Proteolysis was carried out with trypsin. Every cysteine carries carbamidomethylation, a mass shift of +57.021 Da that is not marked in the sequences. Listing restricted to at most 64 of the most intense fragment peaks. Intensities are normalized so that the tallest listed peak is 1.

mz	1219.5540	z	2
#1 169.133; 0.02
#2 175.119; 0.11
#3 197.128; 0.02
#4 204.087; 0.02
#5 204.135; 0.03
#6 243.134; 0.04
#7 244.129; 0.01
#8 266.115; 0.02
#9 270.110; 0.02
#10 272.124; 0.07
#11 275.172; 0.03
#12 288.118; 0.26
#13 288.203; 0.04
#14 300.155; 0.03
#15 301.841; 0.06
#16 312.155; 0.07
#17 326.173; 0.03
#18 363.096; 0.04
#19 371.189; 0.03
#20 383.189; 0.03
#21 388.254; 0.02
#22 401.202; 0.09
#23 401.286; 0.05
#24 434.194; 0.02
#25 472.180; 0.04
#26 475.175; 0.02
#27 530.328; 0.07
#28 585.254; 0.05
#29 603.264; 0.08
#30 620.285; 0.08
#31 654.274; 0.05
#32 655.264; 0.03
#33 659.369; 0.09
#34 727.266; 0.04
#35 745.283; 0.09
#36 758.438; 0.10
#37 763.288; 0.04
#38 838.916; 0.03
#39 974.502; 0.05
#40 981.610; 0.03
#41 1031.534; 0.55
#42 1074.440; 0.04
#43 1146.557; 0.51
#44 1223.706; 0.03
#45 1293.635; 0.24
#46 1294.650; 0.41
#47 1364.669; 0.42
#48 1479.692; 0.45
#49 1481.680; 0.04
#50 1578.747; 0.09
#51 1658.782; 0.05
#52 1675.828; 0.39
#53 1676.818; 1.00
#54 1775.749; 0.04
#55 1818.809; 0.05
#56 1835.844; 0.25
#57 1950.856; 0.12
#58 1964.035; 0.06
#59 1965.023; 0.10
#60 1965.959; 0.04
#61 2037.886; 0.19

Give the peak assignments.
175.119 = y1+ | 288.203 = y2+ | 401.286 = y3+ | 530.328 = y4+ | 659.369 = y5+ | 758.438 = y6+ | 974.502 = y8+ | 1031.534 = y9+ | 1146.557 = y10+ | 1293.635 = y11+ | 1364.669 = y12+ | 1479.692 = y13+ | 1578.747 = y14+ | 1675.828 = y15+ | 1835.844 = y16+ | 1950.856 = y17+ | 2037.886 = y18+ | 288.118 = b3+ | 401.202 = b4+ | 603.264 = b6+ | 763.288 = b7+ | 1074.440 = b10+ | 1658.782 = y15-NH3+ | 1818.809 = y16-NH3+ | 270.110 = b3-H2O+ | 383.189 = b4-H2O+ | 585.254 = b6-H2O+ | 745.283 = b7-H2O+ | 169.133 = internal PV-CO | 197.128 = internal PV | 243.134 = internal EL | 300.155 = internal GEL | 312.155 = internal PVD | 363.096 = internal SDC

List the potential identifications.
1. TGELSDCPVDAFDGSEVEELLR - 99%

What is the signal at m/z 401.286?
Ion y3+ is the peak at m/z 401.286: the last 3 residues (LLR), charge 1+.

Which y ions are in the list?
y1, y2, y3, y4, y5, y6, y8, y9, y10, y11, y12, y13, y14, y15, y16, y17 and y18.

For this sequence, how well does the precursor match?
The m/z calculates to 1219.5550, so the error is -0.8 ppm.